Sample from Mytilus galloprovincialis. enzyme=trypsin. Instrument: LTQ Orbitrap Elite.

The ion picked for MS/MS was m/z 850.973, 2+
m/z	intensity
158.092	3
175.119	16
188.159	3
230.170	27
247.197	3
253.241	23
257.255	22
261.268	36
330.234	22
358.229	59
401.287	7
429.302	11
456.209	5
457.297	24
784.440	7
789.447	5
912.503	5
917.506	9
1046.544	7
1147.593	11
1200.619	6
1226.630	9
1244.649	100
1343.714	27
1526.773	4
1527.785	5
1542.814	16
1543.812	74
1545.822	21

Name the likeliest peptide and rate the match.
[TMT6plex]-QVPTEQATSELLR
Chance of being right: 99%

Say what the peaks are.
175.12 = y1; 401.29 = y3; 789.45 = y7; 917.51 = y8; 1046.54 = y9; 1147.59 = y10; 1244.65 = y11; 1343.71 = y12; 358.23 = b1; 457.30 = b2; 784.44 = b5; 912.50 = b6; 158.09 = y1-NH3; 1226.63 = y11-H2O; 330.23 = a1; 429.30 = a2; 456.21 = internal PTEQ; 230.17 = whole tag

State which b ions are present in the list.
b1, b2, b5 and b6.